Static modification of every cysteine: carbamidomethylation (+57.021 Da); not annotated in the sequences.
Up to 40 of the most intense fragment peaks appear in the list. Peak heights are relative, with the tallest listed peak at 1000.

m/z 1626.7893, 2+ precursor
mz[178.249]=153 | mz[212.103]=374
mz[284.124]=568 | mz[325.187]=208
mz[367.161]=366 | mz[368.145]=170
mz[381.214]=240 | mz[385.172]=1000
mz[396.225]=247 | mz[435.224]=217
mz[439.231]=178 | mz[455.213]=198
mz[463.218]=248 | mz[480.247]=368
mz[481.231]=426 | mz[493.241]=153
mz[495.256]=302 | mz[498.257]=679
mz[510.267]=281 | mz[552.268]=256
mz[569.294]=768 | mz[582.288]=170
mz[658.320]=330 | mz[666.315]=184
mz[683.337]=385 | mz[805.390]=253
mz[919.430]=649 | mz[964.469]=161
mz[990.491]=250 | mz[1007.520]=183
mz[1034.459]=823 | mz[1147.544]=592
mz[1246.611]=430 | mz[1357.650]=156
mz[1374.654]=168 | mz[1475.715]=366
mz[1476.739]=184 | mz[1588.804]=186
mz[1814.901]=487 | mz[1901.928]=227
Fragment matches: 381.21 (y3); 495.26 (y4); 658.32 (y5); 805.39 (y6); 919.43 (y7); 1034.46 (y8); 1147.54 (y9); 1246.61 (y10); 1475.72 (y12); 1588.80 (y13); 1814.90 (y15); 1901.93 (y16); 284.12 (b2); 385.17 (b3); 498.26 (b4); 569.29 (b5); 683.34 (b6); 1007.52 (b9); 1357.65 (y11-NH3); 367.16 (b3-H2O); 368.15 (b3-NH3); 480.25 (b4-H2O); 481.23 (b4-NH3); 552.27 (b5-NH3); 666.32 (b6-NH3); 990.49 (b9-NH3); 212.10 (internal-NP); 325.19 (internal-PNI); 396.23 (internal-IANP); 439.23 (internal-NPNI); 582.29 (internal-PNIAGE)
Top candidate: [Delta:H(2)C(2)]-QETIANPNIAGESSPELTQVIDNFYNFSK (strong)
Modifications: an acetaldehyde adduct on the N-terminus
Calculated monoisotopic mass: 3251.5623 Da
Precursor error: +0.6 ppm
Matched intensity: 87%
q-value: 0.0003
Residues the ladder does not order: Q1-E2, P7-I9, A10-S13, P15-E16, T18-Q19, F27-K29

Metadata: Taxon: Prevotella intermedia ATCC 25611 = DSM 20706. Experimental condition: strain: ATCC 25611. The sample was digested using trypsin. The data come from Orbitrap Fusion Lumos.